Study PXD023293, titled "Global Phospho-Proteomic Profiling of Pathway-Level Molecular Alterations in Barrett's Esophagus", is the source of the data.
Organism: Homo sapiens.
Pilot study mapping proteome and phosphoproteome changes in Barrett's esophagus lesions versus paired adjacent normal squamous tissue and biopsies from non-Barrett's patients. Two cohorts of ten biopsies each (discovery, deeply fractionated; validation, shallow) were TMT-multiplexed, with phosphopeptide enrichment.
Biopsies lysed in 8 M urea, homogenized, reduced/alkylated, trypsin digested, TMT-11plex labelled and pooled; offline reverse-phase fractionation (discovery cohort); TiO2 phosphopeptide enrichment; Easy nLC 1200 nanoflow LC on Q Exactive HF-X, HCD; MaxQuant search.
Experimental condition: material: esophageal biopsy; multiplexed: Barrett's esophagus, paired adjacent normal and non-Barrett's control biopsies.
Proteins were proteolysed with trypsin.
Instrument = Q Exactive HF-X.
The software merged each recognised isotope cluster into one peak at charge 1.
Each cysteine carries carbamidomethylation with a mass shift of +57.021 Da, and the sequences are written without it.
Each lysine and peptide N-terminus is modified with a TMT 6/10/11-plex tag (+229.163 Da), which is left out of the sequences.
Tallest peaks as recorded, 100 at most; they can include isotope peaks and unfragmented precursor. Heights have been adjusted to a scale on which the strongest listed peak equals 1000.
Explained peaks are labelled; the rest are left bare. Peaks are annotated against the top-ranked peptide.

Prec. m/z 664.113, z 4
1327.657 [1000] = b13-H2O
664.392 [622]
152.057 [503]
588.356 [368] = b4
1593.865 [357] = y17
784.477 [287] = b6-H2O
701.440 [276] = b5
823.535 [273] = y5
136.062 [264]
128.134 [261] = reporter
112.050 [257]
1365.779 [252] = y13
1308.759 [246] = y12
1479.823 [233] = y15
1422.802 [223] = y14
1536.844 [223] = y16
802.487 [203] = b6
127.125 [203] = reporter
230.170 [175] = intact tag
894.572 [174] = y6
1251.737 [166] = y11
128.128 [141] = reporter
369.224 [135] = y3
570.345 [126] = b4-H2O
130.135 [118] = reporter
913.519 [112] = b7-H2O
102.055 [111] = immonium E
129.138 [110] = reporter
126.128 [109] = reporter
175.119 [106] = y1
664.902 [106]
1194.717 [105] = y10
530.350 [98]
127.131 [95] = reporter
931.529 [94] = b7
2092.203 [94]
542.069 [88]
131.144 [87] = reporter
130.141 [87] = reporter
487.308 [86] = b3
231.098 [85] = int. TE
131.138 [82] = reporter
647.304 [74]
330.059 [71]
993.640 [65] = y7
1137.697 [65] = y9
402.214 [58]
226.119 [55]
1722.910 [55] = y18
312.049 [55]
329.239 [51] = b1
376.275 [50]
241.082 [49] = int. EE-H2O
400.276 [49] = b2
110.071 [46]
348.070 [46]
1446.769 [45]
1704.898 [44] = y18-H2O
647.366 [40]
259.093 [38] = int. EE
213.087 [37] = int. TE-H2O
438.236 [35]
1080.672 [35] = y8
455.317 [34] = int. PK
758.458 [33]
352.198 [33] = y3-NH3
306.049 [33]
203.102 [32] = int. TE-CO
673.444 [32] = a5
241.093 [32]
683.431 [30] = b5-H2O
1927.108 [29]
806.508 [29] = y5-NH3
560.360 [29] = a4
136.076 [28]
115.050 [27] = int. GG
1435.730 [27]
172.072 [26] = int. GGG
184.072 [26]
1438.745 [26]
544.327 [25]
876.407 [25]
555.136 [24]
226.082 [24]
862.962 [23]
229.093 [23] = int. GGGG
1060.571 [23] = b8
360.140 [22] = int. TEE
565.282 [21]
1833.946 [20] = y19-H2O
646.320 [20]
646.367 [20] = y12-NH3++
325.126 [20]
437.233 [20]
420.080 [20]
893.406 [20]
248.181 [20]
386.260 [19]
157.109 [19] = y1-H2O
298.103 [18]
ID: VASTLTEEGGGGGGGGGSVAPKPPR
Estimated confidence: very strong
Molecular formula: C107[13C]8H191N31[15N]2O38
Bonds covered: 22 of 24
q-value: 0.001
Source protein: Zinc finger protein 384 (ZNF384, Q8TF68)
Position in protein: 168-192
Protein's organism: Homo sapiens
Neutral mass: 2652.423 Da